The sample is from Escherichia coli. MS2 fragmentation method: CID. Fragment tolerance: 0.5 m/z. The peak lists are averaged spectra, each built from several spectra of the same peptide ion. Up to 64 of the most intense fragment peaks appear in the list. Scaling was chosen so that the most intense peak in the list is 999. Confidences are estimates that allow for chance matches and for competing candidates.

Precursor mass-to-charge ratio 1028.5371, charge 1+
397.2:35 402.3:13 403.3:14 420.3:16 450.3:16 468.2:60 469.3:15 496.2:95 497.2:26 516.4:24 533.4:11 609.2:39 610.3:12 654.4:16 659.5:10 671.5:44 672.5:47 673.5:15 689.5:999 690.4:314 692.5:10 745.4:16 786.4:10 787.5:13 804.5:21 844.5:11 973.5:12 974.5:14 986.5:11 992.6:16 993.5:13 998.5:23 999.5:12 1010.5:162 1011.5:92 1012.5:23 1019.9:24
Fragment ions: b5 496.2; b5 isotope 497.2; y7 689.5; y7 isotope 690.4; y8 804.5; precursor-H2O 1010.5
Call: Q[Gln->pyro-Glu]LDGVLSSAR
Conf.: 0.99
PTMs: cyclisation to pyroglutamate on Q1
Elemental formula: C43H73N13O16
Share of listed intensity explained: 70%
Order not shown by the fragments: Q1-L2, G4-V5, L6-R10